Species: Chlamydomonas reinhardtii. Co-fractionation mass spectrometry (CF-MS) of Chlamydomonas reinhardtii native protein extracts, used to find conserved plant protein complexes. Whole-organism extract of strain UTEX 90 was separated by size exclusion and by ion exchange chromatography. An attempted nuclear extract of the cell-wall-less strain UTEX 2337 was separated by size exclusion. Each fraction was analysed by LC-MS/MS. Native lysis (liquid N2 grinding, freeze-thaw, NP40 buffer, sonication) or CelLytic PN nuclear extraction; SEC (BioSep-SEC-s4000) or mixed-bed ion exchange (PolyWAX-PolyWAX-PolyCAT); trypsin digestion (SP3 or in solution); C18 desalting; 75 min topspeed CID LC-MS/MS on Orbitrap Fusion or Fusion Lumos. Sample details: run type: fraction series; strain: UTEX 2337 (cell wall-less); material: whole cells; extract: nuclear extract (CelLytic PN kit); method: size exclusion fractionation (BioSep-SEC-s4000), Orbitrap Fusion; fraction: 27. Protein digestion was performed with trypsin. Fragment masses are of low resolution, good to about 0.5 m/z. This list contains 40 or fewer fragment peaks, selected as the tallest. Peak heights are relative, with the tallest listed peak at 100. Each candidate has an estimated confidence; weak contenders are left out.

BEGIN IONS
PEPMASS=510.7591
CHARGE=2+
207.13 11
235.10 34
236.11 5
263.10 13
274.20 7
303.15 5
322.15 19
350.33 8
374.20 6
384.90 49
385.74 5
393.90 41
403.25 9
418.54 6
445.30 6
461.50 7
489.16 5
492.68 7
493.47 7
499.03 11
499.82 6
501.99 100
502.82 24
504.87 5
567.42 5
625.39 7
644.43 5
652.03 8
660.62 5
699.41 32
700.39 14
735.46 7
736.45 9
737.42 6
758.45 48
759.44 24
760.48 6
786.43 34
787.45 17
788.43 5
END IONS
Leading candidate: YASPLDAQR
Confidence in the match: confident, 99%
Mods: none
Formula: C44H69N13O15
Monoisotopic mass: 1019.5036 Da
Precursor mass error: +0.0 ppm
Cleavages seen: 5 of 8
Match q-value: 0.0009
Protein's organism: Chlamydomonas reinhardtii
Neutral mass: 1019.504 Da
Residues the ladder does not order: Y1-A2, P4-L5, Q8-R9
Fragment matches: 207.13 (a2) | 235.10 (b2) | 303.15 (y2) | 322.15 (b3) | 350.33 (y6²⁺) | 374.20 (y3) | 384.90 (y7-H2O²⁺) | 393.90 (y7²⁺) | 489.16 (y4) | 501.99 (parent-H2O²⁺) | 699.41 (y6) | 786.43 (y7) | 787.45 (y7 M+1)